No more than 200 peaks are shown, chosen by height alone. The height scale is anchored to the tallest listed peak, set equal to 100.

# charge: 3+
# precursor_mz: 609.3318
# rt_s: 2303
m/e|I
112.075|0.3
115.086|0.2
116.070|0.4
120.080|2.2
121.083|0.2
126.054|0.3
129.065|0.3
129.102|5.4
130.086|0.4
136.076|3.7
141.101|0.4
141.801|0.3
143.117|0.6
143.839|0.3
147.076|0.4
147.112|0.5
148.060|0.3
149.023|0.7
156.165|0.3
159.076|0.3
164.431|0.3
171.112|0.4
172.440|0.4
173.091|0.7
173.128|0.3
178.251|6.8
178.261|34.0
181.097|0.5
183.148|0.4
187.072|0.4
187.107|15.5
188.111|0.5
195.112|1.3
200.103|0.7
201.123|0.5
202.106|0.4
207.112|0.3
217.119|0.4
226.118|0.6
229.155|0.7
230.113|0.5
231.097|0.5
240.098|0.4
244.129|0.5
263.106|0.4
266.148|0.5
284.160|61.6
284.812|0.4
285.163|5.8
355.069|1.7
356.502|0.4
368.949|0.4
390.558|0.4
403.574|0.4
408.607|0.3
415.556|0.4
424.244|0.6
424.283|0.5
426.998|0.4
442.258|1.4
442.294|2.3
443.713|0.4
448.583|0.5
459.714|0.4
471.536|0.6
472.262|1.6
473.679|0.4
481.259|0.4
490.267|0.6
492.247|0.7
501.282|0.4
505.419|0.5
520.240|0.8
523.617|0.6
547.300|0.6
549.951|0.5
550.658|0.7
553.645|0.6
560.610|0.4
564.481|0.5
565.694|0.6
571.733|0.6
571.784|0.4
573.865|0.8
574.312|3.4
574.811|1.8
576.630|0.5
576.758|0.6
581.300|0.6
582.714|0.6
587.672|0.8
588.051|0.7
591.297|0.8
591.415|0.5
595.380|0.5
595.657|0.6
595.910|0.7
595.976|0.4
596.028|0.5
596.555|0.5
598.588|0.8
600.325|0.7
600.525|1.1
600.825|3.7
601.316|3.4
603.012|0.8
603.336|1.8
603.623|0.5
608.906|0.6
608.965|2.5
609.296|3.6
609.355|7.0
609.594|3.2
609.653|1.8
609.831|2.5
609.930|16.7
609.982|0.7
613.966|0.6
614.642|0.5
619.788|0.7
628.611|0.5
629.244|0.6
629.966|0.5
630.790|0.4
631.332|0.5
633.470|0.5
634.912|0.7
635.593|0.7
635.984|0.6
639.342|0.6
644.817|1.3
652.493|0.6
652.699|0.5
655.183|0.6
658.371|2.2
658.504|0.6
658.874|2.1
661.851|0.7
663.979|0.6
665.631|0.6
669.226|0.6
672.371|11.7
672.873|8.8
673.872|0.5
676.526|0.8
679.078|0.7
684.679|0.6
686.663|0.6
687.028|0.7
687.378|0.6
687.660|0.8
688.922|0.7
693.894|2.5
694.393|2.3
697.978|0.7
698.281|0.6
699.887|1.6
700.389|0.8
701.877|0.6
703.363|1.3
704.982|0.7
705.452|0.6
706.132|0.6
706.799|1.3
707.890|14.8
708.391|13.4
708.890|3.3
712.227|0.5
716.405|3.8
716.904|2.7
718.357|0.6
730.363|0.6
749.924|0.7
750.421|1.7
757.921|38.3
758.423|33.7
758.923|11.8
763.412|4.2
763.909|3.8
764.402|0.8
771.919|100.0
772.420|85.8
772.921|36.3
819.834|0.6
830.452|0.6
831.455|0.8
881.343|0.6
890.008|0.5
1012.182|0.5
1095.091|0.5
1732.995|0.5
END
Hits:
- APQMRAAPRPAPVAQPPA: 90%
Modifications: none | Precursor error: -2.5 ppm | Explained intensity: 57% | Bond coverage: 6 of 17 | Precursor neutral mass: 1824.974 Da
Fragment ions:
a2: 141.101
int. VA-CO: 143.117
int. VA: 171.112
y2: 187.107
y2 iso1: 188.111
int. PP: 195.112
int. AQ: 200.103
int. PQ: 226.118
y3-H2O: 266.148
y3: 284.160
y3 iso1: 285.163
b9-H2O++: 481.259
b9++: 490.267
b11++: 574.312
b11++ iso1: 574.811
b13++: 672.371
b13++ iso1: 672.873
b14++: 707.890
b14++ iso1: 708.391
b14++ iso2: 708.890
b15-NH3++: 763.412
b15-NH3++ iso1: 763.909
b15++: 771.919
b15++ iso1: 772.420
b15++ iso2: 772.921

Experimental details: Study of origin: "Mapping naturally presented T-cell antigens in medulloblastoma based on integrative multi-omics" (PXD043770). The biological material was derived from Homo sapiens. The experiment did not involve protease digestion of the sample. Spectra from Orbitrap Fusion Lumos, fragmentation method HCD.